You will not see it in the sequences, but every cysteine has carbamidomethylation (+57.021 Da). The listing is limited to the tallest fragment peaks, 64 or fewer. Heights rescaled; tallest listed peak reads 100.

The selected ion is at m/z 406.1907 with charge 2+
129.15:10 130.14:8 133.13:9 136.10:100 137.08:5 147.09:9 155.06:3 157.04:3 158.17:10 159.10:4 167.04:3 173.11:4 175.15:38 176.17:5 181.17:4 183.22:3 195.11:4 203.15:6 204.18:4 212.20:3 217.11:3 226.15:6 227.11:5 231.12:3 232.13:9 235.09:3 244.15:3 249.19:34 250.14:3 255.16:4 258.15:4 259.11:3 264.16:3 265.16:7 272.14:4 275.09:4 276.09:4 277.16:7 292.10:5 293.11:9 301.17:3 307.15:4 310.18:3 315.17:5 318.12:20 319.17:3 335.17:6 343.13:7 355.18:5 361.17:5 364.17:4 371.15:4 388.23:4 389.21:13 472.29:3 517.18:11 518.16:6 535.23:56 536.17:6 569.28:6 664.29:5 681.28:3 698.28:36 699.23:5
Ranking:
1) LYGCGGGK [98%]
PTMs: only the fixed ones | Chemical formula: C34H54N10O11S | Calculated mass: 810.3694 Da | Explained intensity: 52% | Source protein: Serine-protein kinase ATM (ATM, Q13315) | Position in protein: 2018-2025 | Taxon: Homo sapiens | Precursor neutral mass: 810.367 Da | Cleavage: one end was not made by the enzyme
Interpreted peaks: 136.10 immonium Y, 535.23 y6, 698.28 y7, 249.19 a2, 318.12 y4, 517.18 y6-H2O, 129.15 y1-H2O, 147.09 y1, 277.16 b2, 536.17 y6 iso1, 699.23 y7 iso1, 301.17 y4-NH3, 681.28 y7-NH3, 244.15 y3-NH3

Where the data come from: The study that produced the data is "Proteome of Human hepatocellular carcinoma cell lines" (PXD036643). The sample comes from Homo sapiens. Digestion enzyme: trypsin. Fragmentation by HCD; spectra measured on Q Exactive HF. MS2 resolution: low (0.5 m/z tolerance).